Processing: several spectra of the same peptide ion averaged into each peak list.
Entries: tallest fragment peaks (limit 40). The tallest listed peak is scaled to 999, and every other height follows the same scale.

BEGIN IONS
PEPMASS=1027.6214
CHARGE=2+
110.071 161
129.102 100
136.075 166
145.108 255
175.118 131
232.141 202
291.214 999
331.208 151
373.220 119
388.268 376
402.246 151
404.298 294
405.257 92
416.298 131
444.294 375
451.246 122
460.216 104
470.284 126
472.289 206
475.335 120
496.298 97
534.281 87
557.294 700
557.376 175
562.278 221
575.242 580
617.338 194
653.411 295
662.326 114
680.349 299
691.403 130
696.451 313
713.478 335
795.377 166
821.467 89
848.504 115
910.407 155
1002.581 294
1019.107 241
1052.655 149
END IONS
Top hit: [iTRAQ4plex]-SVILRPLEPAPIQHLAR
ID confidence: near certain
Could also be: none
PTMs: an iTRAQ 4-plex tag on the N-terminus; Matched intensity: 34%; Cleavages seen: 9 of 16; Order taken from the database: P6-E8, P9-Q13, L15-A16
Peak assignments:
mz,ion
110.07,H immonium
145.11,intact tag
175.12,y(1)
232.14,b(1)
331.21,b(2)
416.30,a(3)
444.29,b(3)
496.30,y(4)
557.38,b(4)
696.45,b(5)-NH3
713.48,b(5)
848.50,b(14)^2
1002.58,y(9)
1019.11,precursor-NH3^2
1052.66,b(8)

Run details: In terms of species, the sample is from Plasmodium falciparum. Fragmentation = HCD.